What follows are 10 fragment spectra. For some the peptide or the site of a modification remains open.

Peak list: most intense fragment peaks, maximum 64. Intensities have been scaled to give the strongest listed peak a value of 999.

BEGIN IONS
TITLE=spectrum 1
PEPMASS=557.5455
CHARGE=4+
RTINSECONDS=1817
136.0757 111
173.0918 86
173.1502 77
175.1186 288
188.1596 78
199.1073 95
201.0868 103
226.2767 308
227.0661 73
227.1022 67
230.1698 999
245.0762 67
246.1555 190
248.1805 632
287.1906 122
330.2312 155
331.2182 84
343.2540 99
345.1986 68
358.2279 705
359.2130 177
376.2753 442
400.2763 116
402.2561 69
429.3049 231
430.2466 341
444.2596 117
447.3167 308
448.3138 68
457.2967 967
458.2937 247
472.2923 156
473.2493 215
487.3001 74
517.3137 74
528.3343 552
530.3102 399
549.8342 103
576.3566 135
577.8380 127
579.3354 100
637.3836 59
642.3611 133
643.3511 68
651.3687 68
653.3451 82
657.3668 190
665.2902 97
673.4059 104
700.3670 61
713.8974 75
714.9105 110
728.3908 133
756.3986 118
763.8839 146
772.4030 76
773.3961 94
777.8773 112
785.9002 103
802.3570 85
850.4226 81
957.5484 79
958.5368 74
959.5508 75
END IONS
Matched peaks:
whole tag: 230.1698
b3: 457.2967
b2: 358.2279
b4: 528.3343
y1: 376.2753
y2: 447.3167
a3: 429.3049
b5: 657.3668
a2: 330.2312
y3: 576.3566
y11^2: 728.3908
y9^2: 642.3611
y8^2: 577.8380
b1: 287.1906
b13^2: 777.8773
y4: 673.4059
AE internal: 201.0868
y12^2: 785.9002
EP-28 internal: 199.1073
AE-28 internal: 173.0918
y13^2: 850.4226
b6: 772.4030
ED-18 internal: 227.0661
EP internal: 227.1022
ED internal: 245.0762
Peptide call: [TMT6plex]-GAVAEDGDELRT[Dehydrated]EPEAK[TMT6plex]
Confidence: 0.65
Could also be: [TMT6plex]-GAVAEDGDELRTE[Dehydrated]PEAK[TMT6plex] (confidence 0.20)
Too few site-determining ions to place the modification firmly.

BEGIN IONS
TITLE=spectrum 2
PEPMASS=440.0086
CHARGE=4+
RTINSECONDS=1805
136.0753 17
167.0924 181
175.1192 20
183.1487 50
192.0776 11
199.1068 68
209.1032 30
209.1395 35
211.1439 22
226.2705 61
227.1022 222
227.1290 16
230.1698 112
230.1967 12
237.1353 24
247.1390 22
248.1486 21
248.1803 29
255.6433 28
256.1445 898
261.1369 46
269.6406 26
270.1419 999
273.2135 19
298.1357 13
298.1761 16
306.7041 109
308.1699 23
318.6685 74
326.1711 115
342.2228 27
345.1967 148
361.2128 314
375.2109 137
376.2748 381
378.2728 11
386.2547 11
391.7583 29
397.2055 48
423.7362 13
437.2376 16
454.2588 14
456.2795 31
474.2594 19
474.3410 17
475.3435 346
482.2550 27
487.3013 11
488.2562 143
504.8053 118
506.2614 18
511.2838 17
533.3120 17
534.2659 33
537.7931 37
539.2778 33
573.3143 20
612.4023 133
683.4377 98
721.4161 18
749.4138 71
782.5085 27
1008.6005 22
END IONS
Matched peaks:
b2^2: 270.1419
y1: 376.2748
y2: 475.3435
PE internal: 227.1022
b1: 345.1967
b6^2: 488.2562
b4^2: 375.2109
y3: 612.4023
y7^2: 504.8053
PEV internal: 326.1711
whole tag: 230.1698
y3^2: 306.7041
y4: 683.4377
b3^2: 318.6685
b4: 749.4138
PE-28 internal: 199.1068
PL-28 internal: 183.1487
PEVA internal: 397.2055
b2-18^2: 261.1369
b7^2: 537.7931
HV-28 internal: 209.1395
b2: 539.2778
PEVAH internal: 534.2659
y6^2: 456.2795
AH internal: 209.1032
y5^2: 391.7583
y5: 782.5085
y4^2: 342.2228
HV internal: 237.1353
VAH internal: 308.1699
PL internal: 211.1439
y7: 1008.6005
b8^2: 573.3143
a4: 721.4161
a2: 511.2838
PLPE internal: 437.2376
b5^2: 423.7362
Peptide call: [TMT6plex]-DH[Carbamidomethyl]PLPEVAHVK[TMT6plex]
Confidence: 0.75

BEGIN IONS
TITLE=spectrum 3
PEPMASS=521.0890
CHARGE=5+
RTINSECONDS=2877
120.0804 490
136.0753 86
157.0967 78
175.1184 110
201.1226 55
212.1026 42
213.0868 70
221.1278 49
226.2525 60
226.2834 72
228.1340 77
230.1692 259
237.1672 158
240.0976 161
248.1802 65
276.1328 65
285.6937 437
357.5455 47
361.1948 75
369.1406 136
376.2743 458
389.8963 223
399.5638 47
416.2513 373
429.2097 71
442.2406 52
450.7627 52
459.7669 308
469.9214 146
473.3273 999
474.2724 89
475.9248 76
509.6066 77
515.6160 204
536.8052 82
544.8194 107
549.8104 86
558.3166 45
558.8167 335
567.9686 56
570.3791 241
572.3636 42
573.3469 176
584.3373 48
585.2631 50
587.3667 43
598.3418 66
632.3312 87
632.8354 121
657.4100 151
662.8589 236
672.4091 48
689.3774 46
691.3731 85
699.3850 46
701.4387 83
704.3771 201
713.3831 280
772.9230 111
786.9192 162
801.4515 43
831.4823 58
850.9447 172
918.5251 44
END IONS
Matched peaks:
y2: 473.3273
immonium F: 120.0804
y1: 376.2743
y3^2: 285.6937
b3^2: 416.2513
b4^2: 459.7669
b9^2: 713.3831
whole tag: 230.1692
y3: 570.3791
b8^2: 662.8589
b9-18^2: 704.3771
b11^2: 850.9447
b10^2: 786.9192
y2^2: 237.1672
y4: 657.4100
b6^2: 549.8104
b7^2: 598.3418
FQ internal: 276.1328
LS internal: 201.1226
b4-18^2: 450.7627
b4: 918.5251
Peptide call: [TMT6plex]-EK[TMT6plex]DSPT[Dehydrated]PETFQMLSPPK[TMT6plex]
Confidence: 0.65
Could also be: [TMT6plex]-EK[TMT6plex]DSPTPE[Dehydrated]TFQMLSPPK[TMT6plex] (confidence 0.15); [TMT6plex]-EK[TMT6plex]DSPTPET[Dehydrated]FQMLSPPK[TMT6plex] (confidence 0.05)
Too few site-determining ions to place the modification firmly.

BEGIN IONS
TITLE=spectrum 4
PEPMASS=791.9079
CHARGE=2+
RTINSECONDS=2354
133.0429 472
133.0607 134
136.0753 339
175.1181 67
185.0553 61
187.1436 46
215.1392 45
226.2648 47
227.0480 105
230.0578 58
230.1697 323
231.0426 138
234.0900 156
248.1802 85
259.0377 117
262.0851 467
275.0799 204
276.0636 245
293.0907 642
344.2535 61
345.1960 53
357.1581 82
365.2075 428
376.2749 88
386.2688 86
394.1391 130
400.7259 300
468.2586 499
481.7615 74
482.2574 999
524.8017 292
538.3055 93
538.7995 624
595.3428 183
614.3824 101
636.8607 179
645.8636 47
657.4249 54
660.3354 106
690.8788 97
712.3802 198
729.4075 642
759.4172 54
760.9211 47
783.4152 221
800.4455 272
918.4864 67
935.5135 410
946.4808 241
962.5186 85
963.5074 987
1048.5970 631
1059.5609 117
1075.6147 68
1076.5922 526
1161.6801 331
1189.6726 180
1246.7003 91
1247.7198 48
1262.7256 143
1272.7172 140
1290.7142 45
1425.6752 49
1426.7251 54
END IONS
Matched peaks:
b6^2: 482.2574
b6: 963.5074
b4: 729.4075
y2: 293.0907
a7: 1048.5970
b7^2: 538.7995
b7: 1076.5922
immonium C(cam): 133.0429
TC[Carbamidomethyl] internal: 262.0851
a6: 935.5135
immonium Y: 136.0753
a8: 1161.6801
whole tag: 230.1697
b5^2: 400.7259
b5: 800.4455
y2-17: 276.0636
b6-17: 946.4808
b5-17: 783.4152
y2-18: 275.0799
b4-17: 712.3802
b8^2: 595.3428
b8: 1189.6726
b9-18^2: 636.8607
TC[Carbamidomethyl]-28 internal: 234.0900
a9: 1262.7256
b9-18: 1272.7172
y1: 133.0607
y3: 394.1391
b7-17: 1059.5609
b3: 614.3824
b1: 386.2688
b9^2: 645.8636
LT-28 internal: 187.1436
b9: 1290.7142
LT internal: 215.1392
Peptide call: [TMT6plex]-RVEDAYILTC[Carbamidomethyl]N
Confidence: 0.99
Molecular formula: C65[13C]4H112N17[15N]O22S | Calculated monoisotopic mass: 1581.8024 Da | Mass error: -0.7 ppm | Bonds covered: 9 of 10 | Peptide ends: one end was not made by the enzyme | Order taken from the database: V2-E3

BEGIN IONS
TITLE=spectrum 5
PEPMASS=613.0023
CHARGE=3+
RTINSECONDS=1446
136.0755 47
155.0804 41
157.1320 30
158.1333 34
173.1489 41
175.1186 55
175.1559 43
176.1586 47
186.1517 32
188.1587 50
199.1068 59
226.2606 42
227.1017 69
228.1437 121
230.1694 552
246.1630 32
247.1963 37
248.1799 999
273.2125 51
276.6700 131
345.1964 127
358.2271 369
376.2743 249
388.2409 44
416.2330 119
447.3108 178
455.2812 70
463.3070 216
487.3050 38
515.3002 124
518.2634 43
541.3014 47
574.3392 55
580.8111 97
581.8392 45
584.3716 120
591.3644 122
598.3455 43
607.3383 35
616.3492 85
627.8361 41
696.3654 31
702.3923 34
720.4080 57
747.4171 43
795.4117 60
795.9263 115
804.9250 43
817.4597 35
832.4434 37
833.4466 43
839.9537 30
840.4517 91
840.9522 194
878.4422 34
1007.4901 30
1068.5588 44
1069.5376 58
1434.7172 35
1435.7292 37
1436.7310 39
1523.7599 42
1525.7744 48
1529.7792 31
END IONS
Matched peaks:
whole tag: 230.1694
b1: 358.2271
y1: 376.2743
y2: 463.3070
y3: 591.3644
b2: 455.2812
y4: 720.4080
y3-17: 574.3392
PPPPE internal: 518.2634
y5: 817.4597
y4-18: 702.3923
Peptide call: [TMT6plex]-QPPPPESGPEQSK[TMT6plex] as its M+1 isotope
Confidence: 0.99
Molecular formula: C75[13C]8H132N18[15N]2O26 | Calculated monoisotopic mass: 1834.9831 Da | Bonds covered: 7 of 12 | Order taken from the database: P3-G8

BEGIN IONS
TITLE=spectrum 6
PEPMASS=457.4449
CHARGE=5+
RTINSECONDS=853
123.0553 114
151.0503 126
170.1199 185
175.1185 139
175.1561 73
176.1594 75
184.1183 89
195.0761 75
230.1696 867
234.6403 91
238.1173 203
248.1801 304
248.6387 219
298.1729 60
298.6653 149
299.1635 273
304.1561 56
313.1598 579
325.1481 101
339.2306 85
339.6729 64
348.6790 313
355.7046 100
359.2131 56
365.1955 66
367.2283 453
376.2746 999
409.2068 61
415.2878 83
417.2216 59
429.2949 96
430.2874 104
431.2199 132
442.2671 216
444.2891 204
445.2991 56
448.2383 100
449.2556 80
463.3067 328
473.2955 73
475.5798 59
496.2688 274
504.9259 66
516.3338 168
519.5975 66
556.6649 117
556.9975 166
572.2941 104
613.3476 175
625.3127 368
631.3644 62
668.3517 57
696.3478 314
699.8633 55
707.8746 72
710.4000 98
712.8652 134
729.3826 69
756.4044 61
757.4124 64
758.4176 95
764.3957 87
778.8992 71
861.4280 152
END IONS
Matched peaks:
y1: 376.2746
whole tag: 230.1696
b3^2: 313.1598
b1: 367.2283
b3: 625.3127
y2: 463.3067
b4: 696.3478
b4^2: 348.6790
b2: 496.2688
b2^2: 248.6387
y3-18: 516.3338
b11^2: 712.8652
b8^2: 572.2941
PGHR internal: 448.2383
b1^2: 184.1183
a1: 339.2306
b4-18^2: 339.6729
y4-17: 631.3644
b11^3: 475.5798
a4: 668.3517
y2-18: 445.2991
b3-18^2: 304.1561
Peptide call: [TMT6plex]-HEEAPGHRPT[Dehydrated]TNPNASK[TMT6plex]
Confidence: 0.30
Could also be: [TMT6plex]-HEEAPGHRPTT[Dehydrated]NPNASK[TMT6plex] (confidence 0.30); [TMT6plex]-HEEAPGHRPTTNPNAS[Dehydrated]K[TMT6plex] (confidence 0.25)
Too few site-determining ions to place the modification firmly.

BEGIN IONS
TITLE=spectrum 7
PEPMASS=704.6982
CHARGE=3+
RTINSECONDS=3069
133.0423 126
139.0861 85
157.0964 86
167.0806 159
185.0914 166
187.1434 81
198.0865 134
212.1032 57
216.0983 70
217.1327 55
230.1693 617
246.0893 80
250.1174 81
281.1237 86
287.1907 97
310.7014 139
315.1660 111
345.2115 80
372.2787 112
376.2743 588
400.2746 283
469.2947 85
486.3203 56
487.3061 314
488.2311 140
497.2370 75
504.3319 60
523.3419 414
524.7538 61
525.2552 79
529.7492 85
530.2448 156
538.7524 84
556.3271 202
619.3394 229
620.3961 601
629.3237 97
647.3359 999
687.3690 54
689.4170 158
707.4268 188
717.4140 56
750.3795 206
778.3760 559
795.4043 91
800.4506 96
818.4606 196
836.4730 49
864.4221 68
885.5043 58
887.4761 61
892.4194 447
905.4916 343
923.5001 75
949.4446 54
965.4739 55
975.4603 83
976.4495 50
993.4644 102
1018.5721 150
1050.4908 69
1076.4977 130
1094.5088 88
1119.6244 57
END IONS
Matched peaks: none made
Peptide call: unassigned

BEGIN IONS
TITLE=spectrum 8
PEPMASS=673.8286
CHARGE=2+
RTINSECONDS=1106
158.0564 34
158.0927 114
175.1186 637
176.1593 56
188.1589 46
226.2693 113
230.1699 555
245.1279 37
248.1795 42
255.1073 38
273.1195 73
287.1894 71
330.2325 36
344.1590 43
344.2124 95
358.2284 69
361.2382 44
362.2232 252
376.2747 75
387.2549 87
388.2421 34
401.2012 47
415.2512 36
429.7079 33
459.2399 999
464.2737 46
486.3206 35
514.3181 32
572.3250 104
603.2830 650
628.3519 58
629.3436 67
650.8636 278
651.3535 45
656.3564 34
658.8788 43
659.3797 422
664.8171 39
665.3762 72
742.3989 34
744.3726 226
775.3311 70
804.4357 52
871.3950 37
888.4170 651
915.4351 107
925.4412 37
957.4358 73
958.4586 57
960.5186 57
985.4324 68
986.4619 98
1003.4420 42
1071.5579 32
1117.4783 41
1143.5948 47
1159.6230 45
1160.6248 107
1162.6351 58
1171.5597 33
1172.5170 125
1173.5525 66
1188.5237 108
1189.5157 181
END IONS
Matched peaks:
b3: 459.2399
y10: 888.4170
y7: 603.2830
y1: 175.1186
whole tag: 230.1699
b6: 744.3726
y1-17: 158.0927
b9: 915.4351
b4: 572.3250
b2: 344.2124
y2-17: 273.1195
b1: 287.1894
y9: 775.3311
y11-18: 985.4324
b5: 629.3436
y3-17: 344.1590
y11: 1003.4420
p-18^2: 664.8171
y10-17: 871.3950
Peptide call: [TMT6plex]-GGN[Deamidated]IGDGGGAADR
Confidence: 0.99
Molecular formula: C50[13C]4H88N17[15N]O22 | Calculated monoisotopic mass: 1345.6425 Da | Mass error: +0.1 ppm | Bonds covered: 8 of 12 | Order taken from the database: A10-D12

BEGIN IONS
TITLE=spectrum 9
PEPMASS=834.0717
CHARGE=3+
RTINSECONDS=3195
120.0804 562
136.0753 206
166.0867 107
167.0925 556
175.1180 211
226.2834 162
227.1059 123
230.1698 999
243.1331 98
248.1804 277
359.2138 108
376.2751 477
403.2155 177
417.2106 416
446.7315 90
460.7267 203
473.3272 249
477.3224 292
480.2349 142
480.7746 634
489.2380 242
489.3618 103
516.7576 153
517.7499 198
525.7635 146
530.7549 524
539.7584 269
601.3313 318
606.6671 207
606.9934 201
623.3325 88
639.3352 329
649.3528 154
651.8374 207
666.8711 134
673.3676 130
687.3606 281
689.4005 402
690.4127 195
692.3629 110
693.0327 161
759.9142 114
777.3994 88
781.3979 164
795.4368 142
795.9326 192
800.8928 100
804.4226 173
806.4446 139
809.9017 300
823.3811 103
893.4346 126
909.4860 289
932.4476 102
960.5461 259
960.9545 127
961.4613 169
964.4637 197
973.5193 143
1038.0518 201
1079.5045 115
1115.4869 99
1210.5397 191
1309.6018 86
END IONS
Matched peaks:
whole tag: 230.1698
immonium F: 120.0804
b7-18^2: 530.7549
b4^2: 417.2106
b3: 639.3352
y5: 601.3313
b7^2: 539.7584
b6^2: 489.2380
y1: 175.1180
immonium Y: 136.0753
b5^2: 460.7267
y8: 964.4637
y10: 1210.5397
b6-18^2: 480.2349
y7: 893.4346
y9: 1079.5045
y11: 1309.6018
Peptide call: [TMT6plex]-FFDH[Carbamidomethyl]SGTLVMDAYEPEISR
Confidence: 0.75

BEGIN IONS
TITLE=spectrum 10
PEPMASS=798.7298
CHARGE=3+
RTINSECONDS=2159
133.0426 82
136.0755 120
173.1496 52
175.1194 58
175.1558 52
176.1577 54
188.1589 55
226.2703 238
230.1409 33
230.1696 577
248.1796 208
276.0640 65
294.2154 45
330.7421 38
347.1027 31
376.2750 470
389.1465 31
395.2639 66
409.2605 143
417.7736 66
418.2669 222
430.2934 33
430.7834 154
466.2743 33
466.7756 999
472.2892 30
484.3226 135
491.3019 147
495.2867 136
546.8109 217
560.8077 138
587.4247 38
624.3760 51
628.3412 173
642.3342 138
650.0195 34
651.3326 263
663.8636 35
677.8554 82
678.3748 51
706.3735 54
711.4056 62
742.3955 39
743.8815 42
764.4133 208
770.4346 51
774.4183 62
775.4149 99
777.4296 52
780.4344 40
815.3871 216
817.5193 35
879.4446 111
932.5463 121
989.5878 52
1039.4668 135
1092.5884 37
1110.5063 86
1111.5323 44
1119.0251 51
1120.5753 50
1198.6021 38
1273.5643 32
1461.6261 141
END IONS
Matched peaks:
b4^2: 466.7756
whole tag: 230.1696
y1: 376.2750
y3: 651.3326
b10^2: 815.3871
y4: 764.4133
y2: 491.3019
b3^2: 409.2605
y10: 1461.6261
b6^2: 560.8077
b7^2: 642.3342
b5^2: 495.2867
y6: 1039.4668
b4: 932.5463
immonium Y: 136.0755
y5: 879.4446
y7: 1110.5063
immonium C(cam): 133.0426
b8^2: 677.8554
C[Carbamidomethyl]D internal: 276.0640
b1^2: 294.2154
b1: 587.4247
b3: 817.5193
y8: 1273.5643
AC[Carbamidomethyl]D internal: 347.1027
C[Carbamidomethyl]DL internal: 389.1465
Peptide call: [TMT6plex]-K[TMT6plex]TEN[Deamidated]GMYAC[Carbamidomethyl]DLC[Carbamidomethyl]DK[TMT6plex] as its M+1 isotope
Confidence: 0.90
Molecular formula: C92[13C]12H168N21[15N]3O33S3 | Calculated monoisotopic mass: 2392.1681 Da | Bonds covered: 12 of 13 | Order taken from the database: T2-E3

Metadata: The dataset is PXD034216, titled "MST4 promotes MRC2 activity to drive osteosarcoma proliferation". Sample: Homo sapiens. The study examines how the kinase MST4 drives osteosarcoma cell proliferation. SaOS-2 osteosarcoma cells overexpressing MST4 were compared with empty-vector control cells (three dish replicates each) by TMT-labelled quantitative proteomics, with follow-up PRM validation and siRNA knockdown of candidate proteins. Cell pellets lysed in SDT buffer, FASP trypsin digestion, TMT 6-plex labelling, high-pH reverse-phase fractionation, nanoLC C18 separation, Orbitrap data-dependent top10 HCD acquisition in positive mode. The sample: strain: SaOS-2; material: osteosarcoma cells; tmt mix: MST4 overexpression and empty vector control, three replicates each. Digestion protease: trypsin. The fragmentation method was HCD, and the measurements were made on Orbitrap Fusion.